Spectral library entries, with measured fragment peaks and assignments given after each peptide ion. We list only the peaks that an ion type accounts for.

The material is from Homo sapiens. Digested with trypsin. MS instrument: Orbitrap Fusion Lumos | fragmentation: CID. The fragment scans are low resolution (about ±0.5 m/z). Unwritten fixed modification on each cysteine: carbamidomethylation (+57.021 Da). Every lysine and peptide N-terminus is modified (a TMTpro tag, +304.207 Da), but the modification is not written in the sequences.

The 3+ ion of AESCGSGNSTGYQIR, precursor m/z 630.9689
416.30 (4.8) = y3
534.24 (6.3) = b8^2
577.87 (12.2) = b9^2
579.38 (4.2) = y4
619.39 (100.0) = b10-H2O^2 or y5-NH3
625.14 (38.1) = precursor-H2O^3
636.36 (5.3) = y5
637.47 (2.6) = y5 M+1
737.36 (7.3) = y6
738.46 (10.1) = b12^2
824.51 (3.8) = y7
858.91 (6.1) = b14^2
953.47 (2.4) = b7
Confidence: very strong

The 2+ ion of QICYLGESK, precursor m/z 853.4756
433.32 (27.6) = b1
451.52 (16.2) = y1
538.35 (22.8) = y2
546.44 (18.1) = b2
667.42 (8.4) = y3
706.37 (14.5) = b3
724.39 (41.0) = y4
837.46 (26.4) = y5
844.65 (100.0) = precursor-H2O^2
869.41 (15.4) = b4
982.56 (36.2) = b5
1000.58 (15.0) = y6
1039.56 (7.9) = b6
1160.65 (22.7) = y7
1161.68 (7.5) = y7 M+1
1168.59 (18.2) = b7
1273.68 (27.6) = y8
Confidence: very strong

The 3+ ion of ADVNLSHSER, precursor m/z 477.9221
264.82 (16.8) = y4^2
364.89 (10.4) = y6^2
391.28 (14.7) = y3
409.38 (9.4) = b5^2
422.20 (17.4) = y7^2
452.92 (15.0) = b6^2
471.37 (62.2) = y8^2
472.16 (100.0) = precursor-H2O^3
491.36 (49.3) = b2
512.56 (11.0) = b7-H2O^2
528.30 (33.3) = y4
615.36 (34.2) = y5
629.35 (10.7) = b9^2
728.27 (18.0) = y6
Confidence: very strong